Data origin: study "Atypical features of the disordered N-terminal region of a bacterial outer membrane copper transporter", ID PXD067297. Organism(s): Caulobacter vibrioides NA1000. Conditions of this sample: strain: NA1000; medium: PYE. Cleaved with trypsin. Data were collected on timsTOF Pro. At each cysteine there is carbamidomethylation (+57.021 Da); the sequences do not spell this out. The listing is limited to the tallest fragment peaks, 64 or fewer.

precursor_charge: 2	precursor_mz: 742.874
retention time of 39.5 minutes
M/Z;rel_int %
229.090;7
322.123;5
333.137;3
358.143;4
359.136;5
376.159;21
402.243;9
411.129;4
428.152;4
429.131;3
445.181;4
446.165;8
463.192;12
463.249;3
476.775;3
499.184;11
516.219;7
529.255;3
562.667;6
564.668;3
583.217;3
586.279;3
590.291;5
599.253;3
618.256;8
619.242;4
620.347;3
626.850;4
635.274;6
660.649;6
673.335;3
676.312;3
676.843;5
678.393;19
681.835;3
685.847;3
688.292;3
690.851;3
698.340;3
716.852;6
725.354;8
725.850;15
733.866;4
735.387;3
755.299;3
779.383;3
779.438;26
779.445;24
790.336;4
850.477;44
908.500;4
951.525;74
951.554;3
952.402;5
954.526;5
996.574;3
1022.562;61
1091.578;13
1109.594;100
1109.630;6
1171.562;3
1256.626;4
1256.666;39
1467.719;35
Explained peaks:
y3 +LNR: 402.243
y5 +YL: 678.393
y6 +T: 779.438
y7 +A: 850.477
y8 +T: 951.525
y9 +A: 1022.562
y10 +S: 1109.594
y11 +F: 1256.666
y12++ +N: 685.847
b2 +NN: 229.090
b3 +F: 376.159
b4 +S: 463.192
b6 +AT: 635.274
y10-H2O: 1091.578
y12-H2O++: 676.843
b3-NH3: 359.136
b4-H2O: 445.181
b4-NH3: 446.165
b5-H2O: 516.219
b6-NH3: 618.256
b7-H2O: 688.292
b8-NH3: 790.336
b9-H2O: 952.402
precursor-H2O++: 733.866
Putative IDs:
1. NNFSATATYLLNR	firm, 99%
Formula: C65H101N19O21 | Theoretical neutral mass: 1483.7419 Da | Bond coverage: 9 of 12 | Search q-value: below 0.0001